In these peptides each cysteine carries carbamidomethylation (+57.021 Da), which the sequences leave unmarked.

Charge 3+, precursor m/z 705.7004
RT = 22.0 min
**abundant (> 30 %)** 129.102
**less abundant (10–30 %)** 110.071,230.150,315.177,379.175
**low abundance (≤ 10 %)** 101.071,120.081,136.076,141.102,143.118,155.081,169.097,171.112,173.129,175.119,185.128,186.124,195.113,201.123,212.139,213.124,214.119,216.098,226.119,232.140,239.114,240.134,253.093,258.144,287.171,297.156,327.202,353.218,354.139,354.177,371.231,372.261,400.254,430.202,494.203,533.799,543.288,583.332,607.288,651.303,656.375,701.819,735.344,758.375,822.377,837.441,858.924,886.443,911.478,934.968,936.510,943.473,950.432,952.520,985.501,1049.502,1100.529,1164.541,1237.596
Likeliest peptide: TKGLSILTHDVQSQLN(deam)M(ox)GR
Estimated probability: 99%
Modified residues: deamidation on N16 and oxidation on M17 | Molecular formula: C88H151N27O31S | Calculated mass: 2114.0790 Da | Precursor mass error: +0.2 ppm | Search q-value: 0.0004 | Residues whose order the peaks leave open: T1-K2, S5-L7
Marked peaks: 101.071: immonium Q, 110.071: immonium H, 175.119: y1, 212.139: b2-H2O, 213.124: b2-NH3, 230.150: b2, 232.140: y2, 240.134: internal-GLS-H2O, 258.144: internal-GLS, 287.171: b3, 315.177: y3-CH4SO, 354.139: internal-THD, 371.231: internal-GLSI, 372.261: a4, 379.175: y3, 400.254: b4, 430.202: y4-CH4SO, 494.203: y4, 533.799: b10²⁺, 543.288: y5-CH4SO, 583.332: b11²⁺, 607.288: y5, 651.303: y11²⁺, 701.819: y12²⁺, 735.344: y6, 758.375: y7-CH4SO, 822.377: y7, 886.443: y8-CH4SO, 911.478: y17-CH4SO²⁺, 934.968: y17-NH3²⁺, 943.473: y17²⁺, 950.432: y8, 985.501: y9-CH4SO, 1049.502: y9, 1100.529: y10-CH4SO, 1164.541: y10, 1237.596: y11-CH4SO

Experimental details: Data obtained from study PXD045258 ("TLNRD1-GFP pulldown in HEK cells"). This one is from Homo sapiens. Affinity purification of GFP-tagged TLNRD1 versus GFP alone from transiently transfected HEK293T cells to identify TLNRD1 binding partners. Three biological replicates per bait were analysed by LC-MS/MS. The sample: strain: HEK293T; material: cell lysate; genotype: transient expression of GFP-TLNRD1; treatment: GFP-TLNRD1 bait; medium: DMEM with 10% fetal bovine serum; extract: GFP-Trap pulldown. Proteins were subjected to digestion with trypsin. Instrument used: Orbitrap Fusion Lumos. Fragmentation used: HCD.